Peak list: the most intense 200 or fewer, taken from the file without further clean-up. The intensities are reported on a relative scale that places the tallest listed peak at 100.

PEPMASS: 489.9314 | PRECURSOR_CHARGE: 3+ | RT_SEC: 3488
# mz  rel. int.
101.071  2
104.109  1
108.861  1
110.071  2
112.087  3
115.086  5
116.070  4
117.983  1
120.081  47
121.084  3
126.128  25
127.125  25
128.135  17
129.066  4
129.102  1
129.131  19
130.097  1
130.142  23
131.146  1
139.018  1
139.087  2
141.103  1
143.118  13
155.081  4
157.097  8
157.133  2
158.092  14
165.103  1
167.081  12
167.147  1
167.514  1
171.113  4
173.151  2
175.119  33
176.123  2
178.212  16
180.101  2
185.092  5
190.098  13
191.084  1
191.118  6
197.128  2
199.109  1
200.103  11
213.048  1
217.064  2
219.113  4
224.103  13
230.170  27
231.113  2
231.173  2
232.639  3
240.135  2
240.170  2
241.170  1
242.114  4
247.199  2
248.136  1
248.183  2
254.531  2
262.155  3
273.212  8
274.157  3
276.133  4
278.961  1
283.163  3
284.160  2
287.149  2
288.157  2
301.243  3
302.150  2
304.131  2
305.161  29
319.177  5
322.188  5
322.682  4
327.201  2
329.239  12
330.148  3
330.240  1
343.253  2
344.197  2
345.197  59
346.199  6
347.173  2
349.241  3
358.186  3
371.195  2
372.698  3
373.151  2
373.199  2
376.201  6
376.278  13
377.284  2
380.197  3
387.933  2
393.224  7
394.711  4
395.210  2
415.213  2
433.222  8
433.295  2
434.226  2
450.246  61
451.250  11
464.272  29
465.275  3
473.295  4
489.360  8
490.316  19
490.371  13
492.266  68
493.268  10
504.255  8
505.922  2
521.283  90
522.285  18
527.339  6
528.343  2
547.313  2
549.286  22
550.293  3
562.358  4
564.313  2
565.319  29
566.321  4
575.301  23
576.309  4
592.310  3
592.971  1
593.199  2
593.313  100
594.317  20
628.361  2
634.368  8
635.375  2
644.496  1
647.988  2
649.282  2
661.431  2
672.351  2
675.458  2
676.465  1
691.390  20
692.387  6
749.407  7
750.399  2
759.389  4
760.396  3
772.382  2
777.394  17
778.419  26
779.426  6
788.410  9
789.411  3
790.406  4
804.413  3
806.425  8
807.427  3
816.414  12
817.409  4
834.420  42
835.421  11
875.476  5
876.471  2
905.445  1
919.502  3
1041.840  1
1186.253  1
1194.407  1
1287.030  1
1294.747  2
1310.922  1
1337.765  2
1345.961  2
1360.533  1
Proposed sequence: [TMT6plex]-DFTPSGIAGAFR (confident)
Elemental formula: C64[13C]4H103N16[15N]O19
Mass error: +0.2 ppm
Share of listed intensity explained: 76%
Organism: Mus musculus
Observed mass: 1466.772 Da
Peak assignments: y1 = 175.12, y2 = 322.19, y3 = 393.22, y4 = 450.25, y5 = 521.28, y6 = 634.37, y7 = 691.39, y8 = 778.42, y9 = 875.48, b1 = 345.20, b2 = 492.27, b3 = 593.31, b5 = 777.39, b6 = 834.42, y1-NH3 = 158.09, y2-NH3 = 305.16, y3-NH3 = 376.20, y4-NH3 = 433.22, y5-NH3 = 504.26, b3-H2O = 575.30, b4-H2O = 672.35, b5-H2O = 759.39, b6-H2O = 816.41, a2 = 464.27, a3 = 565.32, a5 = 749.41, a6 = 806.43, internal AG-CO = 101.07, internal AG = 129.07, internal GI-CO = 143.12, internal PS-CO = 157.10, internal PS-H2O = 167.08, internal GI = 171.11, internal PS = 185.09, internal AF-CO = 191.12, internal TP = 199.11, internal AGA = 200.10, internal AF = 219.11, internal PSG-H2O = 224.10, internal PSG = 242.11, internal GAF = 276.13, internal AGAF = 347.17, imm(R-NH3) = 112.09, imm(F) = 120.08, cleaved tag = 230.17, tag reporter = 126.13, tag reporter = 127.13, tag reporter = 128.14, tag reporter = 129.13, tag reporter = 130.14, tag reporter = 131.15, imm(F) iso1 = 121.08, y1 iso1 = 176.12, cleaved tag iso1 = 231.17, b1 iso1 = 346.20, y4-NH3 iso1 = 434.23, y4 iso1 = 451.25, a2 iso1 = 465.28, b2 iso1 = 493.27, y5 iso1 = 522.29, a3 iso1 = 566.32, b3-H2O iso1 = 576.31, b3 iso1 = 594.32, y6 iso1 = 635.38, y7 iso1 = 692.39, b5-H2O iso1 = 760.40, y8 iso1 = 779.43, a6 iso1 = 807.43, b6 iso1 = 835.42

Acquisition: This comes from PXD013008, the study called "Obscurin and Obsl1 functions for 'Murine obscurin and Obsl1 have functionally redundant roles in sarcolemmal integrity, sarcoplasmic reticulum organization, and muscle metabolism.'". The specimen is from Mus musculus. Sample conditions: run type: fraction series; material: tibialis anterior muscle. Enzyme: trypsin. Fragmentation: HCD; instrument: LTQ Orbitrap Elite.